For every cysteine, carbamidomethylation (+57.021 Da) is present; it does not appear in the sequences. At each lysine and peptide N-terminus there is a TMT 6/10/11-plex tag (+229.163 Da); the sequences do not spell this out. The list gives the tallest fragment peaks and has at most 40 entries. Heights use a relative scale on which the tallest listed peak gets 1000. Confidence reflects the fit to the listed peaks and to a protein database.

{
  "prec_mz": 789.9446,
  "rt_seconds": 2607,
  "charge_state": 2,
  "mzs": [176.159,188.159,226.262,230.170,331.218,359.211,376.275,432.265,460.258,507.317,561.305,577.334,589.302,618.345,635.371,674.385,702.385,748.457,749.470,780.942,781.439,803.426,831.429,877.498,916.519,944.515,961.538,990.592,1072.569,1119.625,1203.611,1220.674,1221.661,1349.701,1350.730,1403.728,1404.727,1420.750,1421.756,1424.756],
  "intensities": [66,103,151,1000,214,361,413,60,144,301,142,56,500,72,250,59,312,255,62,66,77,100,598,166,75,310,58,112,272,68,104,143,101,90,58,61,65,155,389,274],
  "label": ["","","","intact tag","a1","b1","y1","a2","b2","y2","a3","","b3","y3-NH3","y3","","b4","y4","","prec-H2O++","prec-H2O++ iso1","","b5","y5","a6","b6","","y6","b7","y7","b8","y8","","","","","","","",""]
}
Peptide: ETELELQMK
Confidence: near certain, 99%
Lower-ranked matches: none close
Molecular formula: C63[13C]8H121N13[15N]2O22S | Theoretical neutral mass: 1577.8740 Da | Mass error: +0.4 ppm | Matched intensity: 76% | Bonds covered: 8 of 8 | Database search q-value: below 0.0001 | Protein: WD repeat-containing protein 75 (WDR75, Q8IWA0) | Taxon: Homo sapiens | Order taken from the database: none

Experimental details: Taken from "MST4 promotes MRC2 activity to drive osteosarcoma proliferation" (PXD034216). Origin (species): Homo sapiens. The sample: strain: SaOS-2; material: osteosarcoma cells; tmt mix: MST4 overexpression and empty vector control, three replicates each. Digestion protease: trypsin. Spectra were recorded on Orbitrap Fusion using HCD fragmentation.